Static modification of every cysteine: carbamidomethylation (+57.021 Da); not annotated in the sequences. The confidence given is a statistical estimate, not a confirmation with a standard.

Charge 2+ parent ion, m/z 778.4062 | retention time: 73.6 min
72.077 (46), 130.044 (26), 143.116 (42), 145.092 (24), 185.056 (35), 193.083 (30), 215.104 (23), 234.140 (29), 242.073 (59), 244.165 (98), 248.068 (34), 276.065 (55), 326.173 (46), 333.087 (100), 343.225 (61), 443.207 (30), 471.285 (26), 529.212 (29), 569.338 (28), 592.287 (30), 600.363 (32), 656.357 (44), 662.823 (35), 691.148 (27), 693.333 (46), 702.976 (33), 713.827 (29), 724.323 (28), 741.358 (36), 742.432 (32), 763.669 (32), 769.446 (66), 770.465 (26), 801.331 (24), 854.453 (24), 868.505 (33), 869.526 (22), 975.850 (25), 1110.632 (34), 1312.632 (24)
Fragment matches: 244.165 -> y2, 248.068 -> a2, 276.065 -> b2, 333.087 -> b3, 569.338 -> y5, 656.357 -> y6, 769.446 -> y7, 868.505 -> y8, 1110.632 -> y10, 1312.632 -> b12
Shortlist:
1. DCGLT(fo)IVLSPEVPK: moderate

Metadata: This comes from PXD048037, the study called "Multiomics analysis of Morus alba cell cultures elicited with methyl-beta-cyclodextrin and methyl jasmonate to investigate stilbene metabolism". Source organism: Morus alba. Sample details: material: suspension culture cells; extract: total protein, phenol extraction, tryptic digest; time: 72 h. Digestion of the proteins employed trypsin. Data were collected with CID fragmentation on 6550 iFunnel Q-TOF LC/MS.